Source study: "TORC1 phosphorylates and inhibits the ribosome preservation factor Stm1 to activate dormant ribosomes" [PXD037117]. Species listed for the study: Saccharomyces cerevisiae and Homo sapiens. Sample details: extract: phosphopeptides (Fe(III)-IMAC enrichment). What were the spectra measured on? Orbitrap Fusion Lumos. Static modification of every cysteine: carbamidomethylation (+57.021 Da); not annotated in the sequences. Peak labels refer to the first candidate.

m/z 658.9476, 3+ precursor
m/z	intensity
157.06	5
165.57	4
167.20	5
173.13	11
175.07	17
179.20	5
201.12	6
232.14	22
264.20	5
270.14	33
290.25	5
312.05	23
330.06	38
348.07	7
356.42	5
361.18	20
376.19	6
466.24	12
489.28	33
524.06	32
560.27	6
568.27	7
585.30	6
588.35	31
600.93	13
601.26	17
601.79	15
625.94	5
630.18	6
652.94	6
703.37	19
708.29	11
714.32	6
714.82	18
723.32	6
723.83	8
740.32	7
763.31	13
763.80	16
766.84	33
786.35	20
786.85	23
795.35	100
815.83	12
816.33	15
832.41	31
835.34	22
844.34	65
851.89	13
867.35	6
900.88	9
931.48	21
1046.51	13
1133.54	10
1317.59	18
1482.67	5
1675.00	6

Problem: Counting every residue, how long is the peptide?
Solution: It has 18 residues.

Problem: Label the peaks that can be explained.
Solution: 232.14 (y2 +GR), 361.18 (y3 +E), 489.28 (y4 +K), 588.35 (y5 +V), 703.37 (y6 +D), 832.41 (y7 +E), 931.48 (y8 +V), 466.24 (y8 2+), 1046.51 (y9 +D), 1133.54 (y10 +S), 708.29 (y12 2+ +DS[Phospho]), 815.83 (y14 2+ +SQ), 844.34 (y15 2+ +G), 600.93 (y16 3+ +I), 175.07 (b2 +SS), 601.79 (y11-H3PO4 2+), 1317.59 (y12-H3PO4), 723.32 (y13-H3PO4 2+), 763.31 (y13-H2O 2+), 763.80 (y13-NH3 2+), 766.84 (y14-H3PO4 2+), 795.35 (y15-H3PO4 2+), 835.34 (y15-H2O 2+), 157.06 (b2-H2O), 270.14 (b3-H2O), 652.94 (prec-H2O 3+), 173.13 (internal SI-CO), 201.12 (internal SI), 601.26 (y16 3+ isotope), 723.83 (y13-H3PO4 2+ isotope), 816.33 (y14 2+ isotope)

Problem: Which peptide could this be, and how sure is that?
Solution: SSIGSQDS[Phospho]SDVEDVKEGR
Confidence: probable
Next best: SSIGSQDSS[Phospho]DVEDVKEGR - outside chance
Same sequence; the site is what is uncertain.